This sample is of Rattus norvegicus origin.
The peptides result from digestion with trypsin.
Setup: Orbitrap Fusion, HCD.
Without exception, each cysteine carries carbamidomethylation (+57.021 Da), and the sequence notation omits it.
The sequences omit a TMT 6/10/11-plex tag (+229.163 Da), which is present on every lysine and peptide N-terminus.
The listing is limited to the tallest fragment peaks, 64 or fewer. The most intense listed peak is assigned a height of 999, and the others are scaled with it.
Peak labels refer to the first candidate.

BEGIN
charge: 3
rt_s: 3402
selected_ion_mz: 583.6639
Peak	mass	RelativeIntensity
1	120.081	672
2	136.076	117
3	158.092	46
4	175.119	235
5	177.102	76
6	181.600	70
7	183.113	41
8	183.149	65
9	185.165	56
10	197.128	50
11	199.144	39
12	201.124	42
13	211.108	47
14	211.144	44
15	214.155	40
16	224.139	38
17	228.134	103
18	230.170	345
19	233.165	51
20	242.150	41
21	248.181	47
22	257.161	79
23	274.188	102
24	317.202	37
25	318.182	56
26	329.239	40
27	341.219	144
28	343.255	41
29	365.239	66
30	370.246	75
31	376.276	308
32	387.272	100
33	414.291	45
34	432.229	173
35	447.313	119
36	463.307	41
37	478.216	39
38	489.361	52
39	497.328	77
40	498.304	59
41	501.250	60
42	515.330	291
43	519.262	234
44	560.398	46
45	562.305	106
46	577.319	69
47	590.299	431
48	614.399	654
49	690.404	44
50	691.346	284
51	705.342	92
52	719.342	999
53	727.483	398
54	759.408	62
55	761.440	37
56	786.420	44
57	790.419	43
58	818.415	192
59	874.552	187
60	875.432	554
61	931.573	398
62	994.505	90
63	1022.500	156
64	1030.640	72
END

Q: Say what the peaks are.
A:
| m/z | ion |
|---|---|
| 175.119 | y1 +R |
| 274.188 | y2 +V |
| 387.272 | y3 +L |
| 515.330 | y4 +Q |
| 614.399 | y5 +V |
| 727.483 | y6 +I |
| 874.552 | y7 +F |
| 931.573 | y8 +G |
| 1030.640 | y9 +V |
| 317.202 | b1 +S |
| 432.229 | b2 +D |
| 519.262 | b3 +S |
| 590.299 | b4 +A |
| 719.342 | b5 +E |
| 818.415 | b6 +V |
| 875.432 | b7 +G |
| 1022.500 | b8 +F |
| 158.092 | y1-NH3 |
| 257.161 | y2-NH3 |
| 370.246 | y3-NH3 |
| 498.304 | y4-NH3 |
| 501.250 | b3-H2O |
| 562.305 | a4 |
| 691.346 | a5 |
| 790.419 | a6 |
| 994.505 | a8 |
| 214.155 | internal QL-CO |
| 228.134 | internal VQ |
| 242.150 | internal QL |
| 318.182 | internal GFI |
| 341.219 | internal IVQ |
| 120.081 | F immonium |
| 230.170 | intact tag |

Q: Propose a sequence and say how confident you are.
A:
  SDSAEVGFIVQLVR, probability 0.99

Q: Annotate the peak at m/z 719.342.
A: That peak, m/z 719.342, is b5: the first 5 residues (SDSAE), charge 1+.

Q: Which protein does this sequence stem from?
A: non-specific serine/threonine protein kinase (Mast3, A0A8I6A5R8), residues 288 to 301.

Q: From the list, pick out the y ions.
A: y1, y2, y3, y4, y5, y6, y7, y8 and y9.

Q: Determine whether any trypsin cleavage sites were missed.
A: Missed cleavages: none.